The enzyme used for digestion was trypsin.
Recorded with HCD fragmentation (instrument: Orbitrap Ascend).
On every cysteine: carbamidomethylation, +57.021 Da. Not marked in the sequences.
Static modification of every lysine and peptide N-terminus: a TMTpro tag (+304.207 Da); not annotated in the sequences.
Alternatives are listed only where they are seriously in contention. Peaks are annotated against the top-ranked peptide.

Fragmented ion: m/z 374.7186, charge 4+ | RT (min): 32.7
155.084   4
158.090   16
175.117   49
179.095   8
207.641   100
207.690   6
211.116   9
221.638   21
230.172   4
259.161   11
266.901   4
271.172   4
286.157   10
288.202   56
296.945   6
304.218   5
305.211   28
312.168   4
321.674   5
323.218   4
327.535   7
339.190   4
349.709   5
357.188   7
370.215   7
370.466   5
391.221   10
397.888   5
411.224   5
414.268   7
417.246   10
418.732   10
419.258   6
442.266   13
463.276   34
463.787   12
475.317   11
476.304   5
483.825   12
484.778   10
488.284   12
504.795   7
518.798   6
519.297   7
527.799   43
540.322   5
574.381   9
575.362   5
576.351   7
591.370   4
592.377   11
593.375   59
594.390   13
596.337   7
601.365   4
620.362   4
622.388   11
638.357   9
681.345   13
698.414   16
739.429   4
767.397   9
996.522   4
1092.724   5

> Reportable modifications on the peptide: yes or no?
No modification to report.

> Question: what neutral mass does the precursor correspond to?
The value is 1494.845 Da, the product of (m/z − 1.00728) and 4.

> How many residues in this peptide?
10 residues long.

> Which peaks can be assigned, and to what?
288.202: y2
175.117: y1
527.799: y9²⁺
463.276: y8²⁺
305.211: cleaved tag
221.638: b1²⁺
698.414: y6
158.090: y1-NH3
442.266: b1
488.284: y4
417.246: y3
391.221: b4-NH3²⁺
286.157: b2²⁺
414.268: a1
596.337: b8-NH3²⁺
370.215: prec-H2O⁴⁺
504.795: b6²⁺
357.188: int(EAR)
519.297: y9-NH3²⁺
518.798: y9-H2O²⁺
419.258: y7-NH3²⁺
349.709: y6²⁺
370.466: prec-NH3⁴⁺
540.322: b7²⁺
321.674: b3²⁺
271.172: y2-NH3
601.365: y5

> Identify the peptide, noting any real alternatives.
{"HEARPLAELR": "99%"}

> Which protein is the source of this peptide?
Protein PML (PML, P29590, Homo sapiens), residues 161 to 170 (other genes whose proteins hold it: 2).

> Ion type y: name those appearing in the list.
y1, y2, y3, y4, y5, y6, y8 and y9.

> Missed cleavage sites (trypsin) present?
Count: 0.